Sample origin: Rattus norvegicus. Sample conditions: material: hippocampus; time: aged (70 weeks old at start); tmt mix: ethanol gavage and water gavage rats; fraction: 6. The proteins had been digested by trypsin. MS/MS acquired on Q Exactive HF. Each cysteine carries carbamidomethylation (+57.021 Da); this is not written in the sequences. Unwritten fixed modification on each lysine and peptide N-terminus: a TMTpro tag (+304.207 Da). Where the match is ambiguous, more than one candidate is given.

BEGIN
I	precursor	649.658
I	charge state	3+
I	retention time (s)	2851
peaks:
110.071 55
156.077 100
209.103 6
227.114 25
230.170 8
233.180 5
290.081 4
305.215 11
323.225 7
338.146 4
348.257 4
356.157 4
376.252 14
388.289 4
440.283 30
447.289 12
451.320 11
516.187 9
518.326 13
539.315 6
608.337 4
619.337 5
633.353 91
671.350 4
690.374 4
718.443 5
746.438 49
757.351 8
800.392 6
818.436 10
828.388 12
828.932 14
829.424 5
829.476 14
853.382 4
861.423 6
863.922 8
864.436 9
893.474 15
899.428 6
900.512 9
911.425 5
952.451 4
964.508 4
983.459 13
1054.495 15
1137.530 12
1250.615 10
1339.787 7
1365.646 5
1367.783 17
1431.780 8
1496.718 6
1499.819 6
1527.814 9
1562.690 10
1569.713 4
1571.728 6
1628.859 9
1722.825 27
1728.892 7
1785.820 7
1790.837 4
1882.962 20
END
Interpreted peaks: 110.07 [H immonium], 305.22 [intact tag], 818.44 [b6+], 829.42 [b13++], 619.34 [b3+], 690.37 [b4+], 952.45 [y8-CH4SO+], 853.38 [y7-CH4SO+]
First choice: GQEAGALVM[Oxidation]EVDHDR
Confidence: good
Runners-up: nothing close
Chemical formula: C74[13C]7H132N22[15N]2O29S
Matched intensity: 12%
Bonds covered: 4 of 14
Precursor neutral mass: 1945.952 Da
Residues the ladder does not order: G1-E3, G5-A6, L7-H13, D14-R15